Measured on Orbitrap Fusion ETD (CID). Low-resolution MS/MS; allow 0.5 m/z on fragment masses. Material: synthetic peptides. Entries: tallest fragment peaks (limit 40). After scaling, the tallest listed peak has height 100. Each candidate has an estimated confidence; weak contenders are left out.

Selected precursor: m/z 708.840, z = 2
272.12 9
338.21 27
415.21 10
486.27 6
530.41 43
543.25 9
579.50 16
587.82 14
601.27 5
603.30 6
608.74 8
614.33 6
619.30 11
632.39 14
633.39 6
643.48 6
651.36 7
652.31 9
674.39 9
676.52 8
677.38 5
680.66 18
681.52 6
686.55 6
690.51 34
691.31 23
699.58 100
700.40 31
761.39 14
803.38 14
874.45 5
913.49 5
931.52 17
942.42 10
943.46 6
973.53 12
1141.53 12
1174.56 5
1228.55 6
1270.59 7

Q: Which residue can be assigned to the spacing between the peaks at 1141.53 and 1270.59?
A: The spacing comes out at 129.06. That corresponds to glutamate (E), residue mass 129.04.

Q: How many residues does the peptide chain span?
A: A total of 13 residues.

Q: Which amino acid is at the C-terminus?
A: K, that is, lysine.

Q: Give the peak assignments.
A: y5 632.39; y6 761.39; y7 874.45; y8 931.52; y10(2+) 530.41; y11 1174.56; y11(2+) 587.82; y12(2+) 652.31; b4 415.21; b5 486.27; b6 543.25; b11 1141.53; b12 1270.59; y5-H2O 614.33; y8-H2O 913.49; y12-H2O(2+) 643.48; precursor-H2O(2+) 699.58; y5 iso1 633.39

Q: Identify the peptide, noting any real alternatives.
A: (+42.01)-AEDGAGLEAREEK
Chance of being right: 0.90

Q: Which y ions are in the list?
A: y5, y6, y7, y8, y10, y11 and y12.